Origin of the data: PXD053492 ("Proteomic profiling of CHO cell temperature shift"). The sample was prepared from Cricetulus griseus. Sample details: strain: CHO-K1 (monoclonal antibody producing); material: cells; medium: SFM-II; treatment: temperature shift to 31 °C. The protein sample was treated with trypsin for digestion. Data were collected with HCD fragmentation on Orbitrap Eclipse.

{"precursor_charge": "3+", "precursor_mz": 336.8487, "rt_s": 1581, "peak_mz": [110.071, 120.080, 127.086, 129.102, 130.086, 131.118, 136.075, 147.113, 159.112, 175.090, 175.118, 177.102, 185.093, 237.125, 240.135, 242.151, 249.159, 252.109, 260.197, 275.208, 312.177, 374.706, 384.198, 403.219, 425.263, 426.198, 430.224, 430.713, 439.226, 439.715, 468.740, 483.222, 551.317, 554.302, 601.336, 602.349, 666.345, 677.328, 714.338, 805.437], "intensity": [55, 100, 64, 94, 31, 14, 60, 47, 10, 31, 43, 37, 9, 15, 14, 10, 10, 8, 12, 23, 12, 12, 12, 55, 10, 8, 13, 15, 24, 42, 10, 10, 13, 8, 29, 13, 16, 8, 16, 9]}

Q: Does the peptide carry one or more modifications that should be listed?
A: Negative.

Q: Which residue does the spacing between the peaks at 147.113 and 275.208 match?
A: The interval measures 128.095 and matches lysine (K), residue mass 128.095.

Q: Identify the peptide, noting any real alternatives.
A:
1. IQTDFEKK, probability 99%

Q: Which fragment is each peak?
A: immonium F = 120.080, y1-H2O+ = 129.102, y1-NH3+ = 130.086, y1+ = 147.113, b2+ = 242.151, y2+ = 275.208, y6++ = 384.198, y7-H2O++ = 439.226, y7-NH3++ = 439.715, y4+ = 551.317, y5+ = 666.345